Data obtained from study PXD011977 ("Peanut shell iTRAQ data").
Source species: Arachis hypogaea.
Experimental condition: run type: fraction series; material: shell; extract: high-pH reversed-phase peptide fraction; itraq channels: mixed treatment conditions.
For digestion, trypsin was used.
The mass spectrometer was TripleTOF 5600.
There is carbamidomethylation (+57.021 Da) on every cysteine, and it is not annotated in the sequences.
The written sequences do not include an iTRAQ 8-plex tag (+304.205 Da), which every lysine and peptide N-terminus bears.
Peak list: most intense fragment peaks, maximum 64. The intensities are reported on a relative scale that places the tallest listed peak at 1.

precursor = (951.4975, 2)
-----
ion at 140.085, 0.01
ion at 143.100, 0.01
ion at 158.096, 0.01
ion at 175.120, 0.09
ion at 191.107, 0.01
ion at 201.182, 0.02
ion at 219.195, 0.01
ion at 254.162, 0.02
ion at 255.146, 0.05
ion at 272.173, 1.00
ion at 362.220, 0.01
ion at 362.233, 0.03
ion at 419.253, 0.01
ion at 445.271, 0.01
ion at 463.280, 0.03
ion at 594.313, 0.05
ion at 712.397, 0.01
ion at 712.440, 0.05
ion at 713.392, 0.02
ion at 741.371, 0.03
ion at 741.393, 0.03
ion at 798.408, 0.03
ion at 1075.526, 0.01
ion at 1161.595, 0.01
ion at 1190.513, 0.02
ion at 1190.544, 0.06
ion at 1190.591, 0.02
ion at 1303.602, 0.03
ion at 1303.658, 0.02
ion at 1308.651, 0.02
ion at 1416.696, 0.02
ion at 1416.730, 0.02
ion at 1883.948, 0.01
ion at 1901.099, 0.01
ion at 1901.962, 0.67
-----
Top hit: GTMFGYNDLIVDPR
Probability: 99%
Modifications: only the fixed ones; Elemental formula: C78[13C]7H132N21[15N]O25S; Theoretical neutral mass: 1900.9660 Da; Matched intensity: 61%; Bond coverage: 10 of 13; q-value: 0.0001; Protein's organism: Arachis hypogaea; Stretches of unproven order: Y6-N7, V11-D12
Matched peaks:
175.120: y1
254.162: y2-H2O
255.146: y2-NH3
272.173: y2
362.233: b1
445.271: b2-H2O
463.280: b2
594.313: b3
712.440: y6
741.393: b4
798.408: b5
1075.526: b7
1161.595: y10
1190.544: b8
1308.651: y11
1416.730: b10